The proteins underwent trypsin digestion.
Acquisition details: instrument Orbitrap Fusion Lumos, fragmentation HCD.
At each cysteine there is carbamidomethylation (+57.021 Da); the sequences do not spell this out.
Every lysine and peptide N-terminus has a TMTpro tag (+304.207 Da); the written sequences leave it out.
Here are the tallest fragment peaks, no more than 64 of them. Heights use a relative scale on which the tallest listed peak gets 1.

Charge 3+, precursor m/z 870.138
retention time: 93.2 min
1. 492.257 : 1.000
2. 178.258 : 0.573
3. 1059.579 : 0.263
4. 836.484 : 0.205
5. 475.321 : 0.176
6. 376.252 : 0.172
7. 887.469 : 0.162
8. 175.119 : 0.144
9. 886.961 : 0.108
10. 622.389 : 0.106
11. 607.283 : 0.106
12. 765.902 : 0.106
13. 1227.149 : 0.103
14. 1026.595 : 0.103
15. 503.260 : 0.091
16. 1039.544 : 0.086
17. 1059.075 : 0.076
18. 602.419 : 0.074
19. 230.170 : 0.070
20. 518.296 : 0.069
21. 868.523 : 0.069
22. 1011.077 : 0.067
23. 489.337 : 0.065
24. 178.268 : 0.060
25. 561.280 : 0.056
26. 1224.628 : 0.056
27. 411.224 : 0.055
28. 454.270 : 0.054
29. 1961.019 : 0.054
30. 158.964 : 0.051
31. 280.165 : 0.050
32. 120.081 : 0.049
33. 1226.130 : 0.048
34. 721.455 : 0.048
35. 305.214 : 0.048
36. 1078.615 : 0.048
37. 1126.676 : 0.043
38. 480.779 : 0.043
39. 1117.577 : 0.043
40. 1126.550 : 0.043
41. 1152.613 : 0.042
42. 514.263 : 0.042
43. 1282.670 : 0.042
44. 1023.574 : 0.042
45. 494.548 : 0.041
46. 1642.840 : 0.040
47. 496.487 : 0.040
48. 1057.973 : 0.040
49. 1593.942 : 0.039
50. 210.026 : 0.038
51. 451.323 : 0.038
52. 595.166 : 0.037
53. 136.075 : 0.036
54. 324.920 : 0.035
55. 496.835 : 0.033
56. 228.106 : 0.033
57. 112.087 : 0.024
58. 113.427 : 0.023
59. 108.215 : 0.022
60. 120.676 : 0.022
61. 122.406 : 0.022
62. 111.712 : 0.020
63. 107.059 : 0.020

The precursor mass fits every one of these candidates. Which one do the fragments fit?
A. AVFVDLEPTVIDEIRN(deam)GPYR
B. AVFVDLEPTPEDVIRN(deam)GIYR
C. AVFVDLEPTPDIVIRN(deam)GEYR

Option A, AVFVDLEPTVIDEIRN(deam)GPYR. Series b and y, matched ions: 13 for A, 9 for B and 9 for C.

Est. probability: 98%
Peaks accounted for: 175.119 (y1), 492.257 (y4), 607.283 (y5), 503.260 (y8++), 765.902 (y13++), 886.961 (y15++), 376.252 (b1), 475.321 (b2), 622.389 (b3), 721.455 (b4), 836.484 (b5), 1078.615 (b7), 1059.075 (b16++), 514.263 (int(DEIR)), 112.087 (imm R-NH3), 120.081 (imm F), 136.075 (imm Y), 305.214 (whole tag), 887.469 (y15++ isotope)